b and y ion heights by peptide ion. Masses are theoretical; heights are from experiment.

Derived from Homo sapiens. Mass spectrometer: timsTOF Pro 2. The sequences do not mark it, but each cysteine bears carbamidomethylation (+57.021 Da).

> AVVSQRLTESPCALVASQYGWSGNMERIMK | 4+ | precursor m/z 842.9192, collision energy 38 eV
```
270.181 / 24 (b3)
357.213 / 31 (b4)
489.747 / 44 (y8++)
492.777 / 21 (b9++)
536.293 / 32 (b10++)
547.338 / 24 (y4)
584.820 / 35 (b11++)
626.302 / 27 (y10++)
641.373 / 37 (b6)
664.835 / 35 (b12++)
700.354 / 25 (b13++)
736.345 / 19 (y12++)
754.457 / 13 (b7)
756.896 / 25 (b14++)
800.374 / 19 (y13++)
807.422 / 28 (y6)
843.890 / 40 (y14++)
855.505 / 7 (b8)
879.409 / 38 (y15++)
885.464 / 29 (b17++)
921.464 / 34 (y7)
928.943 / 100 (y16++)
978.486 / 26 (y8)
984.547 / 51 (b9)
985.485 / 68 (y17++)
1021.003 / 42 (y18++)
1065.518 / 11 (y9)
1071.579 / 25 (b10)
1101.019 / 6 (y19++)
1149.545 / 19 (y20++)
1193.061 / 20 (y21++)
1308.619 / 2 (y11)
1399.700 / 14 (b13)
```

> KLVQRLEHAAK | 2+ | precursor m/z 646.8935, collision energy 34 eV
```
426.246 / 100 (y4)
867.541 / 100 (b7)
1004.600 / 38 (b8)
1051.601 / 52 (y9)
1075.637 / 47 (b9)
1146.674 / 75 (b10)
```

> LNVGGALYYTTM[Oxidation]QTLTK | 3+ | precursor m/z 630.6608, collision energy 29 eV
```
228.134 / 59 (b2)
327.203 / 40 (b3)
512.283 / 29 (b6)
782.390 / 100 (y14++)
831.924 / 61 (y15++)
```

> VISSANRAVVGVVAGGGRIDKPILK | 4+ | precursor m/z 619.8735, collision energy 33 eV
```
260.197 / 21 (y2)
300.192 / 36 (b3)
373.281 / 18 (y3)
400.225 / 37 (b8++)
449.759 / 38 (b9++)
470.334 / 39 (y4)
527.804 / 18 (b11++)
548.846 / 30 (y10++)
577.338 / 25 (b12++)
577.356 / 46 (y11++)
598.429 / 96 (y5)
612.875 / 100 (y12++)
662.391 / 54 (b14++)
662.409 / 85 (y13++)
711.943 / 61 (y14++)
713.456 / 14 (y6)
728.405 / 15 (b7)
740.454 / 74 (y15++)
789.988 / 68 (y16++)
799.442 / 49 (b8)
839.522 / 26 (y17++)
875.041 / 17 (y18++)
882.516 / 14 (b19++)
898.510 / 31 (b9)
940.029 / 15 (b20++)
997.579 / 23 (b10)
1004.077 / 35 (b21++)
1054.600 / 10 (b11)
1096.684 / 8 (y10)
1153.669 / 29 (b12)
1153.705 / 11 (y11)
1224.742 / 25 (y12)
1323.811 / 10 (y13)
```

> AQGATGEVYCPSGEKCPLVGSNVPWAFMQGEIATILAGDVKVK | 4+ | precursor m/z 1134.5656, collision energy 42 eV
```
615.273 / 50 (b7)
714.342 / 22 (b8)
716.430 / 81 (y7)
829.514 / 78 (y8)
848.359 / 56 (b16++)
877.405 / 81 (b9)
1002.961 / 61 (b19++)
1037.436 / 100 (b10)
1132.010 / 47 (b22++)
1181.544 / 61 (b23++)
```